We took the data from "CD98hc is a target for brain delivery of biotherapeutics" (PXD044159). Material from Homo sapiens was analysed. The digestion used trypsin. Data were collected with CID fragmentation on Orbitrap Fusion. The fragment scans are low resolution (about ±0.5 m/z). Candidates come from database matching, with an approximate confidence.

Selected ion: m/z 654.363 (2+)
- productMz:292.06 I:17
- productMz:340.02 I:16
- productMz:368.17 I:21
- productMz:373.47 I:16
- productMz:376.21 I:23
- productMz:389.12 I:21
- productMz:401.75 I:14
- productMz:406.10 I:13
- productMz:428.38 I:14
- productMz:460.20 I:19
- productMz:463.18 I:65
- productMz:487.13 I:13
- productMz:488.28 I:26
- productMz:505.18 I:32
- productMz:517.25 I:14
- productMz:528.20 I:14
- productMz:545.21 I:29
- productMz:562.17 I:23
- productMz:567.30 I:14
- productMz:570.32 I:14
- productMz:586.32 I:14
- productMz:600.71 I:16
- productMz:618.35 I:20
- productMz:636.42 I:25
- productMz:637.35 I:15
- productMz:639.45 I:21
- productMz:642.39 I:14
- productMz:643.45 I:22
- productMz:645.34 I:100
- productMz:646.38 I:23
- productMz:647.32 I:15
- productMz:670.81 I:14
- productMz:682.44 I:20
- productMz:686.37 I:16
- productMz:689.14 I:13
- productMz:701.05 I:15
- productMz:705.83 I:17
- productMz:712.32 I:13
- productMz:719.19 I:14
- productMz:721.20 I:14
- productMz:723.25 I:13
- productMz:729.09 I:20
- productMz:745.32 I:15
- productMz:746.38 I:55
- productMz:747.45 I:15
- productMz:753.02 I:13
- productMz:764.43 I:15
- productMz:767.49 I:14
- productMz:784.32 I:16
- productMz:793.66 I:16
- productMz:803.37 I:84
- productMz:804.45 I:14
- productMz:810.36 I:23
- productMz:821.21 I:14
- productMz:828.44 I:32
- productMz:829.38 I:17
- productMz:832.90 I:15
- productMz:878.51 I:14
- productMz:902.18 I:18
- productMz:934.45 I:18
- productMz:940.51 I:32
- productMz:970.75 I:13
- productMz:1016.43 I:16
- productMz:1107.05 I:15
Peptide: QYNVGPSVSK(tmt)
P(correct): 99%
Modified residues: a TMT 6/10/11-plex tag on K10
Monoisotopic mass: 1306.7084 Da
Bond coverage: 6 of 9
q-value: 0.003
Taxon: Homo sapiens
Measured neutral mass: 1306.711 Da
Residues the ladder does not order: Q1-Y2, P6-V8
Assignments: [(292.06, "b2"), (376.21, "y1"), (389.12, "b3-NH3"), (406.10, "b3"), (463.18, "y2"), (487.13, "b4-H2O"), (505.18, "b4"), (545.21, "b5-NH3 or y3-NH3"), (562.17, "b5"), (645.34, "precursor-H2O^2+"), (746.38, "y5"), (747.45, "y5 isotope"), (803.37, "y6"), (804.45, "y6 isotope"), (1016.43, "y8")]